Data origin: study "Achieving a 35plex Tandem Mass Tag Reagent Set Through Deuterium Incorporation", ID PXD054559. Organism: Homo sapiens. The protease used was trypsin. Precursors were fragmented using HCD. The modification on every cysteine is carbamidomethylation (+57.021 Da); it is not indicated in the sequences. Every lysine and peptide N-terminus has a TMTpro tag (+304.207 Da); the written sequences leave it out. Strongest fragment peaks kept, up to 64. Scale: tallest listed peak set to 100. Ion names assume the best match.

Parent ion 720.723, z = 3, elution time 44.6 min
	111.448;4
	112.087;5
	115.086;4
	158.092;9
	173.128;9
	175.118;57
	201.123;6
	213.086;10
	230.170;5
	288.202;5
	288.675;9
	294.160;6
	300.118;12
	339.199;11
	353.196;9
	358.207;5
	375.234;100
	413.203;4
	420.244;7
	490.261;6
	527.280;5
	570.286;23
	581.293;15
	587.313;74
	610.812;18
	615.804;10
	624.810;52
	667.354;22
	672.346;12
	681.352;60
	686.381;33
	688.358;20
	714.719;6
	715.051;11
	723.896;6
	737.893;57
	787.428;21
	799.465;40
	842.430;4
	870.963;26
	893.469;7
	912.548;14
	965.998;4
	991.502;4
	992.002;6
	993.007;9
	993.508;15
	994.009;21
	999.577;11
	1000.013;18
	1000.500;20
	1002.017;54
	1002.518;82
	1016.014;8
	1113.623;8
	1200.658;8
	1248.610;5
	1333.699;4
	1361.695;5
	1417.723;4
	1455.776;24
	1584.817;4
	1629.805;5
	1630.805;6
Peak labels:
- y1+ +R, 175.118
- y2+ +L, 288.202
- y3+ +S, 375.234
- y4+ +D, 490.261
- y5+ +P, 587.313
- y5++, 294.160
- y6+ +V, 686.381
- y7+ +L, 799.465
- y8+ +L, 912.548
- y9+ +S, 999.577
- y10+ +N, 1113.623
- y11+ +S, 1200.658
- y14+ +PGT, 1455.776
- y15+ +E, 1584.817
- y16++ +R, 870.963
- b1+ +D, 420.244
- b2++ +R, 288.675
- b3++ +E, 353.196
- b8++, 581.293
- b9+ +S, 1248.610
- b9++, 624.810
- b10+ +L, 1361.695
- b10++, 681.352
- b11++ +L, 737.893
- b12++ +V, 787.428
- b14++ +PD, 893.469
- y1-NH3+, 158.092
- y3-NH3+, 358.207
- y5-NH3+, 570.286
- b3-NH3+, 688.358
- b5-NH3+, 842.430
- b9-H2O++, 615.804
- b10-H2O++, 672.346
- a10+, 1333.699
- prec-H2O+++, 714.719
- prec-NH3+++, 715.051
- internal SL-CO, 173.128
- internal SL, 201.123
- internal PD, 213.086
- internal PDS, 300.118
- internal PDSL, 413.203
- immonium R-NH3, 112.087
Likeliest peptide: DREPGTSNSLLVPDSLR, 0.99
Calculated mass: 2159.1507 Da
Explained intensity: 71%
Backbone bonds with an ion: 14 of 16
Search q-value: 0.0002
From protein: Transducin-like enhancer protein 1 (TLE1, Q04724)
Organism: Homo sapiens
Neutral mass: 2159.147 Da
Order not shown by the fragments: P4-T6